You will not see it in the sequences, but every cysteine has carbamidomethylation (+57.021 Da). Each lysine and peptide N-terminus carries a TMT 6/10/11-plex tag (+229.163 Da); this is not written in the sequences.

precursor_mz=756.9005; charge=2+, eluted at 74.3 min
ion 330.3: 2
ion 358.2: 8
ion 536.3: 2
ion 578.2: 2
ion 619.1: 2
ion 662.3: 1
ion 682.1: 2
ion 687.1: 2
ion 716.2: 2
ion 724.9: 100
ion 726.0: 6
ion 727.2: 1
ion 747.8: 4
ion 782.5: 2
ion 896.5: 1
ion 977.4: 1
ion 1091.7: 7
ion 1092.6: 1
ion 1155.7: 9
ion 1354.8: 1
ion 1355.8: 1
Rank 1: QPM(+15.99)EFVCK - strong, 90%
PTMs: oxidation on M3
Elemental formula: C61[13C]8H111N13[15N]2O18S2
Calculated monoisotopic mass: 1511.7882 Da
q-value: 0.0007
Protein's organism: Paratrimastix pyriformis
Observed mass: 1511.786 Da
Order not fixed by the main ion series: P2-V6, C7-K8
Annotation:
330.3: a1
536.3: y2
747.8: parent-H2O++
1155.7: y7

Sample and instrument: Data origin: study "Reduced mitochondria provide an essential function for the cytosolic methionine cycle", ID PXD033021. This one is from Paratrimastix pyriformis. Recorded for this sample: material: cells; tmt channels: differential centrifugation subcellular fractions (LOPIT). Digestion enzyme: trypsin. Precursors were fragmented using CID; instrument: Orbitrap Fusion. Fragment m/z values are accurate only to about 0.5.